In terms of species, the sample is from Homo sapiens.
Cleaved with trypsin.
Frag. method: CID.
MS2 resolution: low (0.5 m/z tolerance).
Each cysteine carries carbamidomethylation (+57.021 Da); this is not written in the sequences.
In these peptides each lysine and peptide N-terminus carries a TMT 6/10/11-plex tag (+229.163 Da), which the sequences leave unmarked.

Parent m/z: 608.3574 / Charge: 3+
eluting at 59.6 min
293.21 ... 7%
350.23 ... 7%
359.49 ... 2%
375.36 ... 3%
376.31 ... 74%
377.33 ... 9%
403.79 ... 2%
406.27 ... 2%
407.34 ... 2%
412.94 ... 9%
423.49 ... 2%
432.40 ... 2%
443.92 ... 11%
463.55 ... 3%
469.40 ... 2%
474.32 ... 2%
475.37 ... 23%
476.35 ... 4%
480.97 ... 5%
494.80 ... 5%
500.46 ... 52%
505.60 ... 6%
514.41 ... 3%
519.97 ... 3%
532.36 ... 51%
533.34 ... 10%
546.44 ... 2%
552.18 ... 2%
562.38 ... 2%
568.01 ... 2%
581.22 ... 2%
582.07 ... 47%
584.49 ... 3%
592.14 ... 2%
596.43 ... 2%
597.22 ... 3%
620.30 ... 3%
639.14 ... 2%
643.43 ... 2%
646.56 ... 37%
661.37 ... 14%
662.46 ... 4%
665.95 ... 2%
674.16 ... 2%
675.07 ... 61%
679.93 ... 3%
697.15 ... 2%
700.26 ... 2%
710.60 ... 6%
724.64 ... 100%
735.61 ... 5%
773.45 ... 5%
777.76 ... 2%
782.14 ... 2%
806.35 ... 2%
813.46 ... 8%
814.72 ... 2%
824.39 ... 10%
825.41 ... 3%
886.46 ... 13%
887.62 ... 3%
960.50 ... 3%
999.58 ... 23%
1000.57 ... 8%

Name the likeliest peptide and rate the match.
TVDVELIYEGVK
Confidence: almost certain, 99%
Other candidates: none

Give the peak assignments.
{"y_1": 376.31, "y_2": 475.37, "y_3": 532.36, "y_4": 661.37, "y_5": 824.39, "y_5++": 412.94, "b_5": 773.45, "b_6": 886.46, "b_6++": 443.92, "b_7": 999.58, "b_7++": 500.46, "b_8++": 582.07, "b_9++": 646.56, "b_10++": 675.07, "b_11++": 724.64, "y_4-H2O": 643.43, "y_1 M+1": 377.33, "y_2 M+1": 476.35, "y_3 M+1": 533.34, "y_4 M+1": 662.46, "y_5 M+1": 825.41, "b_6 M+1": 887.62, "b_7 M+1": 1000.57}

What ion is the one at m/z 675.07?
Identity of m/z 675.07: b_10++ - the first 10 residues (TVDVELIYEG), charge 2+.

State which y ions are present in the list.
y1, y2, y3, y4 and y5.

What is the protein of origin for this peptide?
Acetyl-CoA carboxylase 1 (ACACA, Q13085), residues 669 to 680.

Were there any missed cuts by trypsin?
It has none.